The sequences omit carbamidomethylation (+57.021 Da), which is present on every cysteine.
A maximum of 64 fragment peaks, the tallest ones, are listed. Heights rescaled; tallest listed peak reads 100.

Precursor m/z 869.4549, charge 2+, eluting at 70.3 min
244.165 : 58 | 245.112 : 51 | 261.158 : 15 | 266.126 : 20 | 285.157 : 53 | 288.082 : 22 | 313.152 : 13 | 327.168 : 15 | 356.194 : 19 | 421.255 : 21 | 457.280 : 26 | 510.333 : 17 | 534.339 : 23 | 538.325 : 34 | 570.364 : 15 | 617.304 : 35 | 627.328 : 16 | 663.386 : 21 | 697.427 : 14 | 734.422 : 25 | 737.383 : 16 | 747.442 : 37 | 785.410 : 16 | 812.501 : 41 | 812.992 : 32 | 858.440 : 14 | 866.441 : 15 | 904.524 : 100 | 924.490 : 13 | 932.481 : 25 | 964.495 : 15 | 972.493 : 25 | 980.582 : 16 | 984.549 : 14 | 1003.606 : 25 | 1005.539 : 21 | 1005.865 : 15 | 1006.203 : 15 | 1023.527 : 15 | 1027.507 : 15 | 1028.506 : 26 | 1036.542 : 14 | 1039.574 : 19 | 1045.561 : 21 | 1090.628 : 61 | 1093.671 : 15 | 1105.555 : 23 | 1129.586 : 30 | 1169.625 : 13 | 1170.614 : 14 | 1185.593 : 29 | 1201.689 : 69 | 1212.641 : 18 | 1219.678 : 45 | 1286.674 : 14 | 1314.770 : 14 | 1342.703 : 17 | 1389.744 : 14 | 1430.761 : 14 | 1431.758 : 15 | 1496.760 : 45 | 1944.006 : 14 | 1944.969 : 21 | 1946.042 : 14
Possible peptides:
#1 SSSSGLESVGLAEIFVR (99%)
Modified residues: none
Molecular formula: C75H124N20O27
Cleavages seen: 8 of 16
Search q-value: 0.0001
Source protein: Biotin carboxylase (ACC2, B7GEB5)
Protein positions: 1091-1107
Observed mass: 1736.895 Da
Fragment assignments: y3 (421.255); y4 (534.339); y5 (663.386); y6 (734.422); y8 (904.524); y9 (1003.606); y10 (1090.628); y11 (1219.678)

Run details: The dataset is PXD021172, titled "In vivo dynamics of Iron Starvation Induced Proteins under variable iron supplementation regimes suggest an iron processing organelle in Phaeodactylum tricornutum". Species: Phaeodactylum tricornutum. enzyme=trypsin. Acquisition instrument: Q Exactive Plus.